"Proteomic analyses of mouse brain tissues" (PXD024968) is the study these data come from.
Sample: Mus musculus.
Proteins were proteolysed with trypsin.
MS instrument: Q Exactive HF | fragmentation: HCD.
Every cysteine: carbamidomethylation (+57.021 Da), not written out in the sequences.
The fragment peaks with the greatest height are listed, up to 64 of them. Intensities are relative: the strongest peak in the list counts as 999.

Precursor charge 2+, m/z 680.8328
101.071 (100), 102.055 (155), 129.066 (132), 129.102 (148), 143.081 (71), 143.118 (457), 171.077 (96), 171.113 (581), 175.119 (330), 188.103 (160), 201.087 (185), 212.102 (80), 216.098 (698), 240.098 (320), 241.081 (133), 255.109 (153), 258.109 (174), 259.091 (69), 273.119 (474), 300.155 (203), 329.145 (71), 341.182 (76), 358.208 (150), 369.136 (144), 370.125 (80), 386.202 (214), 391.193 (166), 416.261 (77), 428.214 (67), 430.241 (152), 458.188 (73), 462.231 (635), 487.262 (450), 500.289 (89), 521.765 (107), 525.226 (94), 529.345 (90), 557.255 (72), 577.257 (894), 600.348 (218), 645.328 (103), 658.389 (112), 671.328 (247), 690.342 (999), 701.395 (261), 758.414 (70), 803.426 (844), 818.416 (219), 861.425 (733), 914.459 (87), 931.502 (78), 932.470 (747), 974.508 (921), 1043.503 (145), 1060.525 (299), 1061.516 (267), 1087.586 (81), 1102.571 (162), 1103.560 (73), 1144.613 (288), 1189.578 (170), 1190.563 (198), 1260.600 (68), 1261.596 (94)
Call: VAEQELLDASER at M+1
Match confidence: moderate, 80%
Next best: VAEQ[+0.9840]ELLDASER - very low, 10%
Deamidation and a 13C precursor both add about 1 Da.
From protein: Myosin-4 (Myh4, Q5SX39)
Location: 1705-1716
Fragment assignments for the leading candidate: {"101.07": "Imm-Q", "102.06": "Imm-E", "143.12": "a2", "171.11": "b2", "175.12": "y1", "201.09": "int AE", "240.10": "int EQ-H2O", "258.11": "int EQ", "300.16": "b3", "329.15": "int AEQ", "391.19": "y3", "428.21": "b4", "458.19": "int AEQE", "462.23": "y4", "521.77": "y9-H2O++", "557.26": "b5", "577.26": "y5", "690.34": "y6", "803.43": "y7", "914.46": "y8-H2O", "932.47": "y8", "1043.50": "y9-NH3", "1060.53": "y9", "1189.58": "y10", "1260.60": "y11", "1261.60": "y11 13C"}